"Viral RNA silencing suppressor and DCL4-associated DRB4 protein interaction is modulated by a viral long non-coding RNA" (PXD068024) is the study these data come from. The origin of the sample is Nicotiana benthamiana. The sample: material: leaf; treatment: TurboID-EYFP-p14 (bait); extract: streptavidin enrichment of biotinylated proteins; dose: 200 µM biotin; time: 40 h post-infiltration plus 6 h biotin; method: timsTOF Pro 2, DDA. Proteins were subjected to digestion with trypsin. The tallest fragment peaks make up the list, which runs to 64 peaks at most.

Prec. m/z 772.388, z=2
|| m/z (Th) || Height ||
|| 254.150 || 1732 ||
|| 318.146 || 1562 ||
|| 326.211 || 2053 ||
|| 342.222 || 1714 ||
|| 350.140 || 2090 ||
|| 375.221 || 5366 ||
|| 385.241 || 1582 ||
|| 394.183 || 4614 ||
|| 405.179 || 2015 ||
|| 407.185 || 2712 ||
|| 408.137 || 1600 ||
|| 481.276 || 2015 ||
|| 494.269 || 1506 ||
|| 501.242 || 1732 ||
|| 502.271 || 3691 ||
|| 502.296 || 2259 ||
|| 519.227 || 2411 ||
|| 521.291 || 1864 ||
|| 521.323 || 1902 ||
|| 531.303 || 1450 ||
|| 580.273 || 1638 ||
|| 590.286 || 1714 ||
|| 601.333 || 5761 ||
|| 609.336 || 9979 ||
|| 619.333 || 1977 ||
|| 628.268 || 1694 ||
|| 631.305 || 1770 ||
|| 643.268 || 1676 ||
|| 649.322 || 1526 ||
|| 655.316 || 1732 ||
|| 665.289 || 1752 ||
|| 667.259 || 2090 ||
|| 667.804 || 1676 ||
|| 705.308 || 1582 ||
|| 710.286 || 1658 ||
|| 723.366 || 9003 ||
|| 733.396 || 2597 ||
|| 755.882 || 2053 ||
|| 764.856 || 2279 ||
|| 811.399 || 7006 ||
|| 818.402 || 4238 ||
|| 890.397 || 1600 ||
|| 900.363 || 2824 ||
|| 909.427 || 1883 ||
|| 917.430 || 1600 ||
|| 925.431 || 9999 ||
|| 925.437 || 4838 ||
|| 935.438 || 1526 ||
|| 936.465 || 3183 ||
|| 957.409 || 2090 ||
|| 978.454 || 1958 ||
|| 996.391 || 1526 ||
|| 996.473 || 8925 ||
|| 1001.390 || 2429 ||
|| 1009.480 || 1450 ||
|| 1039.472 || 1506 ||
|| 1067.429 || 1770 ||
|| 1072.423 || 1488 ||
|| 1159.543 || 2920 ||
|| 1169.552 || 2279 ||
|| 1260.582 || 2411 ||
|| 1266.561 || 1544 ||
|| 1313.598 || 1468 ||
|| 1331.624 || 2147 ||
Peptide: VLATYANSDPHDLK - very strong
Mods: none; Monoisotopic mass: 1542.7678 Da; Explained intensity: 40%; Backbone bonds with an ion: 8 of 13; Residues the ladder does not order: V1-L2, S8-D9, P10-H11, D12-K14
Matched peaks:
609.336	y5
996.473	y9
811.399	y7
601.333	b6-H2O
375.221	y3
925.437	y8
1159.543	y10
733.396	b7
1260.582	y11
1169.552	b11
1331.624	y12
619.333	b6
978.454	y9-H2O
580.273	y10++
917.430	b9-H2O
385.241	b4
1266.561	b12-H2O
935.438	b9
494.269	y4-H2O
1313.598	y12-H2O